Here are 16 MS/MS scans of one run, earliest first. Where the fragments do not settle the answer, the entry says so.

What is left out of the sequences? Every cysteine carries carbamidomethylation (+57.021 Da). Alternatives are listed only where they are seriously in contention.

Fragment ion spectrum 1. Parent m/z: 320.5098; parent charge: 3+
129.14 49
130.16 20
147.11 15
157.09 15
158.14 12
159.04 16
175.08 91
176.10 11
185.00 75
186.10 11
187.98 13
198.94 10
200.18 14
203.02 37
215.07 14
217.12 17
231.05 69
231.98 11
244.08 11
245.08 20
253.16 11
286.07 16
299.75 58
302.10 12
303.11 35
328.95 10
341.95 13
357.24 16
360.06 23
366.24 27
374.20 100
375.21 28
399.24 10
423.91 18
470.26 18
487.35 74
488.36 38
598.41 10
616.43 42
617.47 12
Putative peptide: IDDELAKR (confident, 99%)
Monoisotopic mass: 958.5084 Da
Mass error: -0.8 ppm
Fragment matches:
y1-H2O: 157.09
y1: 175.08
y4++: 244.08
y2: 303.11
y3-NH3 or y6-H2O++: 357.24
y6++: 366.24
y3: 374.20
y3 M+1: 375.21
y7++: 423.91
y4-NH3: 470.26
y4: 487.35
y5: 616.43
y5 M+1: 617.47

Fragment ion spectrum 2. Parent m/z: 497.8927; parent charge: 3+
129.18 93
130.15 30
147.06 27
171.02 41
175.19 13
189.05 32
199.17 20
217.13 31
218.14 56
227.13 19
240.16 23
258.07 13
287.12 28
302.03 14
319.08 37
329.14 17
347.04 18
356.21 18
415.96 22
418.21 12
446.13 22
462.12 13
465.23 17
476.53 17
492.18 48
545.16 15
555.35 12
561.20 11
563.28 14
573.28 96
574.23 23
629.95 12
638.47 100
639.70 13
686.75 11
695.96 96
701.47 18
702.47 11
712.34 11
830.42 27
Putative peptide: EAGNMVDLDSDPTK (tentative, 60%)
Fragment matches:
y1-H2O: 129.18
y1: 147.06
b3-H2O: 240.16
b3: 258.07
b8++: 415.96
y8++: 446.13
prec-H2O+++: 492.18
y10++: 561.20
b8: 830.42

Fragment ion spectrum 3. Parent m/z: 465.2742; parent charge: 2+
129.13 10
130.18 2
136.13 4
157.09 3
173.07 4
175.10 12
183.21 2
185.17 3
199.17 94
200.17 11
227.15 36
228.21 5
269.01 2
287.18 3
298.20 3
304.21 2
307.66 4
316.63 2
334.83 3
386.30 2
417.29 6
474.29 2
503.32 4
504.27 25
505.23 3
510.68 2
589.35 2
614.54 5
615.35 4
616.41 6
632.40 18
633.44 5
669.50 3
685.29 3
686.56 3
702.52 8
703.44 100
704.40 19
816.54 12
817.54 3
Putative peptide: LLAQSLER (confident, 99%)
Monoisotopic mass: 928.5342 Da
Mass error: -0.4 ppm
Fragment matches:
y1-H2O: 157.09
y1: 175.10
a2: 199.17
b2: 227.15
y2-NH3: 287.18
b3: 298.20
y2: 304.21
y3: 417.29
y4: 504.27
y4 M+1: 505.23
y5: 632.40
y5 M+1: 633.44
y6-H2O: 685.29
y6: 703.44
y6 M+1: 704.40
y7: 816.54
y7 M+1: 817.54

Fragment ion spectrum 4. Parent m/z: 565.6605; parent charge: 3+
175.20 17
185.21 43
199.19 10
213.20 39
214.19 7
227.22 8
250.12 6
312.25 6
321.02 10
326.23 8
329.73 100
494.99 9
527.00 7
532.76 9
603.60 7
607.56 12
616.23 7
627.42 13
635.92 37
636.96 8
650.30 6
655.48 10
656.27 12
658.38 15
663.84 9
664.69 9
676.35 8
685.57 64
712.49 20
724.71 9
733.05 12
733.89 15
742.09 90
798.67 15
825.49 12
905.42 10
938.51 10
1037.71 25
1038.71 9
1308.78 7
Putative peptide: VILVGNLGRDPETRR (confident, 99%)
Monoisotopic mass: 1693.9588 Da
Mass error: +0.5 ppm
Fragment matches:
y1: 175.20
a2: 185.21
b2: 213.20
b3: 326.23
y8+++ or y5++: 329.73
y13+++: 494.99
y14+++: 532.76
y10++: 607.56
y11++: 635.92
y5: 658.38
y12-H2O++: 676.35
y12++: 685.57
y13-H2O++: 733.05
y13++: 742.09
y14++: 798.67
b10: 1037.71
b10 M+1: 1038.71

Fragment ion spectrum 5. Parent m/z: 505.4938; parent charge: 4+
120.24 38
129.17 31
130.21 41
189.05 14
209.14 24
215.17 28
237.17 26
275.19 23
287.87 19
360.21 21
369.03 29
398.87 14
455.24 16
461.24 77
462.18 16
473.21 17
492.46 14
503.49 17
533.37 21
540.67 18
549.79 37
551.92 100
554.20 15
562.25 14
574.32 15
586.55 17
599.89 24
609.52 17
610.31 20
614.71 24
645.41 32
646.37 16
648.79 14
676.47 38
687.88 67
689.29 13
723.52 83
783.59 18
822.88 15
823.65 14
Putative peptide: HVSDDATRESFEAIWGAK (fairly confident, 90%)
Monoisotopic mass: 2017.9494 Da
Mass error: -1.6 ppm
Fragment matches:
Imm-F: 120.24
y1-H2O: 129.17
a2: 209.14
b2: 237.17
y3: 275.19
y5++: 287.87
y4: 461.24
y4 M+1: 462.18
b10++: 549.79
b5: 554.20
y5: 574.32
y6: 645.41
y6 M+1: 646.37
b12++: 687.88
b13++: 723.52

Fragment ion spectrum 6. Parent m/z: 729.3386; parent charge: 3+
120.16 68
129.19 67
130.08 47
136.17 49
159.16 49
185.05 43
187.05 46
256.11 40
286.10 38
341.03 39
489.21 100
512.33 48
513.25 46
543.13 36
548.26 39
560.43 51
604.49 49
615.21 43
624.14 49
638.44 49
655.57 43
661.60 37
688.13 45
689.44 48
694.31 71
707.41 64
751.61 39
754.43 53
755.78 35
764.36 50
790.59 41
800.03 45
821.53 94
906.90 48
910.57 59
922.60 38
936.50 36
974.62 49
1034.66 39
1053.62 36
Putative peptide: LTGLYGDEGADADSGGFASVQR (fairly confident, 90%)
Monoisotopic mass: 2184.9924 Da
Mass error: +0.7 ppm
Fragment matches:
Imm-F: 120.16
Imm-Y: 136.17
a2: 187.05
y4: 489.21
b5 or y11++: 548.26
y5: 560.43
y6: 707.41
y7: 764.36
y8: 821.53

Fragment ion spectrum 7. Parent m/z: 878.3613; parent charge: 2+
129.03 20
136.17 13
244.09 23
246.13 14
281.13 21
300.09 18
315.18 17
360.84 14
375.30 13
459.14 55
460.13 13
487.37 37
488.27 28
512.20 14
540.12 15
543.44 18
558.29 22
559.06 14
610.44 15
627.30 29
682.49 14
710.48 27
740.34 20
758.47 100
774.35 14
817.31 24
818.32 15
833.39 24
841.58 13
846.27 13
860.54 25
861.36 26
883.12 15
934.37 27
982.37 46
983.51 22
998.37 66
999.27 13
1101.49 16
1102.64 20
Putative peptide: KDSGAPAMPGGGGM(+15.99)GGMDF (tentative, 50%); else KDSGAPAMPGGGGMGGM(+15.99)DF (doubtful, 35%)
Positional isomers that this scan does not fully resolve.
Fragment matches under the best match:
b2: 244.09
y2: 281.13
b5: 459.14
b5 M+1: 460.13
b7: 627.30
b8-H2O: 740.34
b8: 758.47
y11: 998.37
y11 M+1: 999.27

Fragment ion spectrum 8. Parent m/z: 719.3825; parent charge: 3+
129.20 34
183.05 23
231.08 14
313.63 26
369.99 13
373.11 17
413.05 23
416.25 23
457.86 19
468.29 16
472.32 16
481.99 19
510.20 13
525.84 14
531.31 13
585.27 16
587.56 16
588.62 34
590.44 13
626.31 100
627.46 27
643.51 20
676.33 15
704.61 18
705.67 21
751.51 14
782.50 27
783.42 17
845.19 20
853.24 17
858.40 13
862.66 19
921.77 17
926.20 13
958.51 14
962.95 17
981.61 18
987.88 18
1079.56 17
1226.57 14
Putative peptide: TEPVTDPALGPPGAAGVPLSPGR (fairly confident, 90%)
Monoisotopic mass: 2155.1273 Da
Mass error: -0.8 ppm
Fragment matches:
b2: 231.08
y4: 416.25
b5-H2O: 510.20
y13++ or b12++: 588.62
y6: 626.31
y6 M+1: 627.46
b6 or b14-H2O++: 643.51
y8: 782.50
y8 M+1: 783.42
b21++: 962.95
y11 or b10: 981.61

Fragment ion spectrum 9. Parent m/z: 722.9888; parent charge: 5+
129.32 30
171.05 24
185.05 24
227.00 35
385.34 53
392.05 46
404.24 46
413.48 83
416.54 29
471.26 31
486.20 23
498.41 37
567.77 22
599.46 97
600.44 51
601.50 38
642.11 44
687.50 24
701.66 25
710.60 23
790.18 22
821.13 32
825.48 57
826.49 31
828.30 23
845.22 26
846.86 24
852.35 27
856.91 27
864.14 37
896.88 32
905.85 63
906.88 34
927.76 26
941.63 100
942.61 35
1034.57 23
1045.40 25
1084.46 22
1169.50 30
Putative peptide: VAQSQKPLEVSIDKDGNPFIAKDGFTPETILPR (fairly confident, 90%)
Monoisotopic mass: 3609.9043 Da
Mass error: +0.9 ppm
Fragment matches:
b2: 171.05
y3: 385.34
y7++: 413.48
a5: 486.20
y4: 498.41
y5: 599.46
y5 M+1: 600.44
y12++: 687.50
y7: 825.48
y7 M+1: 826.49
b24+++: 846.86
b17++: 905.85
b20++: 1084.46

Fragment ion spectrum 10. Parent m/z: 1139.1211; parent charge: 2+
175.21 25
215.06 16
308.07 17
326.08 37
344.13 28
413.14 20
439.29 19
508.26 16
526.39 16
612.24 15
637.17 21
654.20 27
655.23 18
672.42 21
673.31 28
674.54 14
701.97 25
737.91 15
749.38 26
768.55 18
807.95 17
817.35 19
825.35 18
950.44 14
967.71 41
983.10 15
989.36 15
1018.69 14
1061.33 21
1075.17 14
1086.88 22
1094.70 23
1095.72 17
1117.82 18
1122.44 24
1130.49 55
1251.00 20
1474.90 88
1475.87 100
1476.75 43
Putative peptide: ELTLSSTAPALVYEEGSLIKR (fairly confident, 90%)
Monoisotopic mass: 2276.2264 Da
Mass error: +0.6 ppm
Fragment matches:
y1: 175.21
a2: 215.06
b3: 344.13
b4-H2O: 439.29
b5-H2O: 526.39
y11++: 654.20
y13++: 737.91
y18++: 967.71
y9: 1094.70
y9 M+1: 1095.72
prec-H2O++: 1130.49
y13: 1474.90
b14: 1475.87
b14 M+1: 1476.75

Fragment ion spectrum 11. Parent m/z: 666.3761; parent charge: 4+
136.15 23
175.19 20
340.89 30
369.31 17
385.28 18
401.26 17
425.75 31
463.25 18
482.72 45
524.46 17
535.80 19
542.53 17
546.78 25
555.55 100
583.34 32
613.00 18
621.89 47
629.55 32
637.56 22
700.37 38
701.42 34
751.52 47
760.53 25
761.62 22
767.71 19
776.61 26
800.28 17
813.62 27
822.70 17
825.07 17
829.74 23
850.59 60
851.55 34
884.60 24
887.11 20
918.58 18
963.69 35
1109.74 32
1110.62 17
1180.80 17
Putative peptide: RQGQIPAVIYGGNQAPQAIAIDLIR (confident, 99%)
Monoisotopic mass: 2661.4715 Da
Mass error: +1.4 ppm
Fragment matches:
Imm-Y: 136.15
y1: 175.19
b6++: 340.89
y3: 401.26
b8++: 425.75
b9++: 482.72
y10++: 555.55
b5: 583.34
y5: 629.55
y6: 700.37
b7: 751.52
y7: 813.62
b8 or y16++: 850.59
y8: 884.60
b9: 963.69
y10: 1109.74
y10 M+1: 1110.62
y11: 1180.80

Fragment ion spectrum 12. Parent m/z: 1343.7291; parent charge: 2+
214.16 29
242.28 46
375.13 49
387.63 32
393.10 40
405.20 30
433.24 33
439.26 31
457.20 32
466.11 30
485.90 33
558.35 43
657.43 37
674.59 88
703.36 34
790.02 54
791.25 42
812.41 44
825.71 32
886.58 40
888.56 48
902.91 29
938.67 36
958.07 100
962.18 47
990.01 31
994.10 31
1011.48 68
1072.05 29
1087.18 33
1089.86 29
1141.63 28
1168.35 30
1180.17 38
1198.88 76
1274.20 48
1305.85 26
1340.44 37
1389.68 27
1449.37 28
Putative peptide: GELQFVVPSQVVVEFKDGAVSVQPK (tentative, 60%)
Fragment matches:
y5: 558.35
y6: 657.43
b6: 674.59

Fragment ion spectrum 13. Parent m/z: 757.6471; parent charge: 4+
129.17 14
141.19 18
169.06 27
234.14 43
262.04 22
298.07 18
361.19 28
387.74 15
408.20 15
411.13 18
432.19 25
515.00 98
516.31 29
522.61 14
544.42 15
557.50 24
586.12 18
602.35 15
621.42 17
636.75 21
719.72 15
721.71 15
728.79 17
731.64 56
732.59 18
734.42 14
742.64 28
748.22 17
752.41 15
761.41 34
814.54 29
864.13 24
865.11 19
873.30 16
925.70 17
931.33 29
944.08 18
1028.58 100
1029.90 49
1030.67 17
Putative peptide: NFVAIGLNYADHAAETGAAIPAEPIIFNK (fairly confident, 90%)
Monoisotopic mass: 3026.5502 Da
Mass error: +3.0 ppm
Fragment matches:
y1-H2O: 129.17
a2: 234.14
b2: 262.04
b3: 361.19
y3: 408.20
b4: 432.19
y9++: 515.00
b6: 602.35
y14++: 721.71
y6: 731.64
y6 M+1: 732.59
b17-H2O++: 864.13
b17++: 873.30
y18++: 925.70
b19++: 944.08
y9: 1028.58

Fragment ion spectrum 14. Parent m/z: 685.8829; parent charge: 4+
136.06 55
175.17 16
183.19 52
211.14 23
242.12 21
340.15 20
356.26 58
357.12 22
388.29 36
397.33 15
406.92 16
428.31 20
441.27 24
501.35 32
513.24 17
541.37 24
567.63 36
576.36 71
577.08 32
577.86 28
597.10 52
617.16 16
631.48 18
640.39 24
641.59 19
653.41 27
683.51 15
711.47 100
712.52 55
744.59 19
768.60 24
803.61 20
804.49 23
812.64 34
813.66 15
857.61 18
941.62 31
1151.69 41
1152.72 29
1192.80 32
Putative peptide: KAESLGTGLYGAASELPTLIHLMLVR (fairly confident, 90%)
Monoisotopic mass: 2739.4993 Da
Mass error: +1.2 ppm
Fragment matches:
Imm-Y: 136.06
y1: 175.17
b2-NH3: 183.19
y7++: 441.27
y10++: 597.10
y5: 631.48
y11++: 653.41
b8: 744.59
y6: 768.60
b9: 857.61
y10: 1192.80

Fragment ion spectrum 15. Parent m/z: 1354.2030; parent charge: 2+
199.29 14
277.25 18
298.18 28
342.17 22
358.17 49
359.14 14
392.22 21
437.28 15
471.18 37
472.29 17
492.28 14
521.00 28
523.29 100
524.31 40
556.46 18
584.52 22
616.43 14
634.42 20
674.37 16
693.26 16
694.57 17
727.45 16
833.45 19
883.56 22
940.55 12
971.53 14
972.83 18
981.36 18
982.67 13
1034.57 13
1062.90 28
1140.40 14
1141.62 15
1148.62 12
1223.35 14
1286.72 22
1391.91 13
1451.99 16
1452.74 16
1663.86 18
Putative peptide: LLDEIYPVTPDPTLGLNFGEPPGPR (fairly confident, 90%)
Monoisotopic mass: 2706.3905 Da
Mass error: +0.4 ppm
Fragment matches:
a2: 199.29
b3: 342.17
b4: 471.18
y5: 523.29
y5 M+1: 524.31
a5: 556.46
b5: 584.52
y6-H2O: 634.42
y19++: 981.36
y20++: 1062.90
y11: 1140.40
b10: 1141.62
y14: 1451.99
y16: 1663.86

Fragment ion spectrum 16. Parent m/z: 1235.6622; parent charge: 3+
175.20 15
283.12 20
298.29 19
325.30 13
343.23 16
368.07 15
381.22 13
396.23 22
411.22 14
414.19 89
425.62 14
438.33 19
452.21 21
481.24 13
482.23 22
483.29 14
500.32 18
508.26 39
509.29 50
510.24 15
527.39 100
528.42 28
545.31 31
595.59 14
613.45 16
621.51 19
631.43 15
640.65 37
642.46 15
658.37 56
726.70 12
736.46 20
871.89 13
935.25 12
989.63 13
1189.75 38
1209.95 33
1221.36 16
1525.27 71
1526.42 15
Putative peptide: GATALLMPSFIEGYGLPVVEAAASGLPVVASDIPVHR (fairly confident, 90%)
Monoisotopic mass: 3703.9648 Da
Mass error: +0.0 ppm
Fragment matches:
y1: 175.20
b4-H2O: 283.12
b5-H2O: 396.23
y3: 411.22
b5: 414.19
y4: 508.26
b6-H2O: 509.29
b6-H2O M+1: 510.24
b6: 527.39
b6 M+1: 528.42
y11++: 595.59
y5: 621.51
b7: 658.37
y6: 736.46
b10: 989.63
y11: 1189.75

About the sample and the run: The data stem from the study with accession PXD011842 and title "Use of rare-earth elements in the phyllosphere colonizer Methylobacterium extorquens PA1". In terms of species, the sample is from Methylorubrum extorquens PA1. The sample: strain: PA1; material: bacterial cells. Digestion was done with trypsin. Instrument: Orbitrap Fusion (fragmentation by HCD). Fragments were measured at unit resolution, so match them within 0.5 m/z.